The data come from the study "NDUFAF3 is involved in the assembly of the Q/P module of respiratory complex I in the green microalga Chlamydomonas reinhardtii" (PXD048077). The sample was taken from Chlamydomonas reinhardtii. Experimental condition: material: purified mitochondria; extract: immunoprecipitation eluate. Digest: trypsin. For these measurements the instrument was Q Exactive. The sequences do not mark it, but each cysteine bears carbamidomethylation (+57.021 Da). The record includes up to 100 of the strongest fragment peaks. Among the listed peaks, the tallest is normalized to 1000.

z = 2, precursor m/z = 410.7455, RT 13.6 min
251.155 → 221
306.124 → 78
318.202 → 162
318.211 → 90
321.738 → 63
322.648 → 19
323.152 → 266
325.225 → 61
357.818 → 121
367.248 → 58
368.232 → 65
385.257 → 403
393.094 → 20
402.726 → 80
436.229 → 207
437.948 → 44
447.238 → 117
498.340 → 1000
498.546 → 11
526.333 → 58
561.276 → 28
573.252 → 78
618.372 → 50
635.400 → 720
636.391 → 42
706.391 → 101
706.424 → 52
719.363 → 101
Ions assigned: 306.124 b3-NH3; 318.202 y5(2+); 323.152 b3; 367.248 y3-H2O; 368.232 y3-NH3; 385.257 y3; 436.229 b4; 498.340 y4; 618.372 y5-NH3; 635.400 y5; 706.424 y6
Suggested sequence: NAHIPLR [very high]
Monoisotopic mass: 819.4715 Da
Precursor mass error: +6.0 ppm
Bonds covered: 4 of 6
Protein match: Dynamin-related GTPase (CHLRE_17g724150v5, A0A2K3CQI1)
Residues: 235-241
Protein's organism: Chlamydomonas reinhardtii